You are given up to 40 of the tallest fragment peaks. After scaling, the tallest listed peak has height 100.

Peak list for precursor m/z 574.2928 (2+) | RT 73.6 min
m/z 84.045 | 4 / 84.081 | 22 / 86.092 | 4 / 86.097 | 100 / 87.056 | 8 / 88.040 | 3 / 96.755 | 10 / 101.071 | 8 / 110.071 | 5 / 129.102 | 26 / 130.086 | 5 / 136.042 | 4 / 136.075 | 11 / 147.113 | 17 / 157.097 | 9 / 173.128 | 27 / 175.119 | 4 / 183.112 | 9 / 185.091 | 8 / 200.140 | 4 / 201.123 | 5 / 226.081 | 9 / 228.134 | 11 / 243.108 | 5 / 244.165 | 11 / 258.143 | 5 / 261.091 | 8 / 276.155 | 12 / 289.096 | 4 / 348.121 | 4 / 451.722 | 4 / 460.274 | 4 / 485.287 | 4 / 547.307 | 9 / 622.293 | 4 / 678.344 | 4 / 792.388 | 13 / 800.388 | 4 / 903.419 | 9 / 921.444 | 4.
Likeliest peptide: INQNMSAIEK, 99%
Mods: none
Monoisotopic mass: 1146.5703 Da
Precursor error: +0.6 ppm
Share of listed intensity explained: 64%
Backbone bonds with an ion: 7 of 9
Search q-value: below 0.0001
Annotation:
imm E-H2O	84.045
imm K-NH3	84.081
imm L/I	86.097
imm N	87.056
imm Q	101.071
y1-H2O	129.102
y1-NH3	130.086
y1	147.113
a2	200.140
b2	228.134
int NQ	243.108
y2-H2O	258.143
y2	276.155
y8-H2O^2	451.722
y4	460.274
y5	547.307
y6	678.344
y7	792.388
y8-NH3	903.419

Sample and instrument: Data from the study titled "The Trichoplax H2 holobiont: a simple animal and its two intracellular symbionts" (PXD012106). Source organism: Trichoplax sp. H2. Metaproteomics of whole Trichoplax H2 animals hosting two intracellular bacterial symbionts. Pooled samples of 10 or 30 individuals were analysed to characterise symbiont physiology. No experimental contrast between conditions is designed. enzyme=trypsin. The spectra come from Q Exactive, and fragmentation was by HCD.